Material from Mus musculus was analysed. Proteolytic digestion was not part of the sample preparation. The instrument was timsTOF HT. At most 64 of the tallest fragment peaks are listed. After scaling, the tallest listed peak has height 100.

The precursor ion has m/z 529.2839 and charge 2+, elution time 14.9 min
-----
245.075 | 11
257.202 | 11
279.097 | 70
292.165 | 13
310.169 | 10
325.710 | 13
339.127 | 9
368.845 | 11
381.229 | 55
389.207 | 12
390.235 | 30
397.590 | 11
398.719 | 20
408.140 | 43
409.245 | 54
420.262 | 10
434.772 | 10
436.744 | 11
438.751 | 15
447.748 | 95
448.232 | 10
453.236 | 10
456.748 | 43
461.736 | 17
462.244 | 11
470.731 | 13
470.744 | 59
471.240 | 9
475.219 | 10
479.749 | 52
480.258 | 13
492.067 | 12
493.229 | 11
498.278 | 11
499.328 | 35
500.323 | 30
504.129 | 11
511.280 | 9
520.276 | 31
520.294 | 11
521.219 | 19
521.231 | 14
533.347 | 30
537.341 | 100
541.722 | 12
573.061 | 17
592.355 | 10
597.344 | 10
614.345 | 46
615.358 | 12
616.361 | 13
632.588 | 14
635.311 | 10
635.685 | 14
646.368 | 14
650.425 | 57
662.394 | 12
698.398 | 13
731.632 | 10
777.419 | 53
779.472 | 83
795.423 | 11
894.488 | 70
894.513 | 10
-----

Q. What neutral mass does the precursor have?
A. The calculation (m/z − 1.00728) × 2 returns 1056.553 Da.

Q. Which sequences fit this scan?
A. YDEIKKYV
Estimated confidence: secure, 99%

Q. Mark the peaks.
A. 245.075 = internal DE | 279.097 = b2+ | 292.165 = internal KY | 325.710 = y5++ | 381.229 = y6-H2O++ | 389.207 = b6++ | 390.235 = y6++ | 408.140 = b3+ | 409.245 = y3+ | 420.262 = internal KKY | 438.751 = y7-H2O++ | 447.748 = y7++ | 461.736 = b7-H2O++ | 470.744 = b7++ | 493.229 = a4+ | 520.276 = prec-H2O++ | 521.219 = b4+ | 533.347 = internal IKKY | 537.341 = y4+ | 650.425 = y5+ | 777.419 = b6+ | 779.472 = y6+ | 894.488 = y7+